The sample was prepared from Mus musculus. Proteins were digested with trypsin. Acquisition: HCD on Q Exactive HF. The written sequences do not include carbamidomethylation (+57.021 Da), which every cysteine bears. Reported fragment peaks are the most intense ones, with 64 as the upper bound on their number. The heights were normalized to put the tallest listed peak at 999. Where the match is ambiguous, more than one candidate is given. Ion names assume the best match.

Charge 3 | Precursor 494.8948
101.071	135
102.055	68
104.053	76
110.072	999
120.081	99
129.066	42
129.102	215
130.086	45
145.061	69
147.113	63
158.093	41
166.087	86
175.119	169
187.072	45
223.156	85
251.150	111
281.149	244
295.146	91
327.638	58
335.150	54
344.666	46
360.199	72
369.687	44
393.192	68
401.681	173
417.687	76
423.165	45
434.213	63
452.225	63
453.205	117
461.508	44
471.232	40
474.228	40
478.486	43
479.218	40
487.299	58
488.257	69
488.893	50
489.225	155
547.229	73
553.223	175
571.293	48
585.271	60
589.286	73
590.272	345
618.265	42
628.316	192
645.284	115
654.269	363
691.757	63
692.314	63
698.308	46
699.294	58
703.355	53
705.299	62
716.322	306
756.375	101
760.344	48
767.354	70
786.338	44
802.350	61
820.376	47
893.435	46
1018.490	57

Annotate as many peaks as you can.
imm. Q = 101.071 | imm. E = 102.055 | imm. M = 104.053 | b2 = 145.061 | y1-NH3 = 158.093 | y1 = 175.119 | y5++ = 327.638 | y3 = 393.192 | prec-H2O+++ = 488.893 | y4-CH4SO = 489.225 | y4 = 553.223 | y5-CH4SO = 590.272 | b6 = 645.284 | y5 = 654.269 | b7-NH3 = 699.294 | y6-CH4SO = 703.355 | b7 = 716.322 | y6 = 767.354 | y7-H2O = 820.376

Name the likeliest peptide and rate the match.
SGEKDQALTCM(ox)AR
P(correct): 0.99
Likely co-fragmented peptide: HLNSHMNALHQGM(ox)QANR, charge 4, m/z 494.48; its peaks: b2 = 251.150 | y3 = 360.199 | b4 = 452.225 | y4 = 488.257 | b5 = 589.286 | y6 = 692.314 | b9 = 1018.490